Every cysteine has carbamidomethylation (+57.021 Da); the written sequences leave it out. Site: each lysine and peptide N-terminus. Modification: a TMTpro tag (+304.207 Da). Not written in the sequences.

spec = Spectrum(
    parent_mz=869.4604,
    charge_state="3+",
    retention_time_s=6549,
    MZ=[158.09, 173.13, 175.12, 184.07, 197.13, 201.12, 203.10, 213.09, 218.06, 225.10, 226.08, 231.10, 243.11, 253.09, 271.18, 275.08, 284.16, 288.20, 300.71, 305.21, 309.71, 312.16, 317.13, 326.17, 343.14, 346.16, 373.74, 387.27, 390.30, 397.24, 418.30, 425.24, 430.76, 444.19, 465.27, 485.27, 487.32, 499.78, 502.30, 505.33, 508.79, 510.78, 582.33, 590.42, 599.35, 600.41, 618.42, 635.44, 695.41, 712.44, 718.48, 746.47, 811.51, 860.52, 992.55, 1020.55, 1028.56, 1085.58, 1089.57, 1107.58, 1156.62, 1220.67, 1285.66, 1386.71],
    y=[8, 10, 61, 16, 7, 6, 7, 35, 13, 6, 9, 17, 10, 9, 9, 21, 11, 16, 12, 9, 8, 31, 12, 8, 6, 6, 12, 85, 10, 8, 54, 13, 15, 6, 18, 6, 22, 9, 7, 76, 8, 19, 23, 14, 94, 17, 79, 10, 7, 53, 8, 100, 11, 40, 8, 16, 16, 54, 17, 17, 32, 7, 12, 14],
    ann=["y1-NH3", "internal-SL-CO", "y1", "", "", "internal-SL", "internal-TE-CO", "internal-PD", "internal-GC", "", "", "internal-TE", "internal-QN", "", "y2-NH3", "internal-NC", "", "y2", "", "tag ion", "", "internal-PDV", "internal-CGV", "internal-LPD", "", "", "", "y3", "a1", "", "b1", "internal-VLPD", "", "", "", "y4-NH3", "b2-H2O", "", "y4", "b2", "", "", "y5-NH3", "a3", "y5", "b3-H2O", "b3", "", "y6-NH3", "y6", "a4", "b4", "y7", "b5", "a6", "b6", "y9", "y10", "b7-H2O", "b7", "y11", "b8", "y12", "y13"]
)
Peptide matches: {"LSLQNCSLTEAGCGVLPDVLR": "99%"}
Modified residues: only the fixed ones | Share of listed intensity explained: 86% | Backbone bonds with an ion: 19 of 20 | Taxon: Rattus norvegicus | Precursor neutral mass: 2605.359 Da

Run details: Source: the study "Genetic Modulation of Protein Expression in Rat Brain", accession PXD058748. The biological material was derived from Rattus norvegicus. Sample conditions: material: whole brain. Digestion was done with trypsin. These are HCD spectra acquired on Orbitrap Fusion.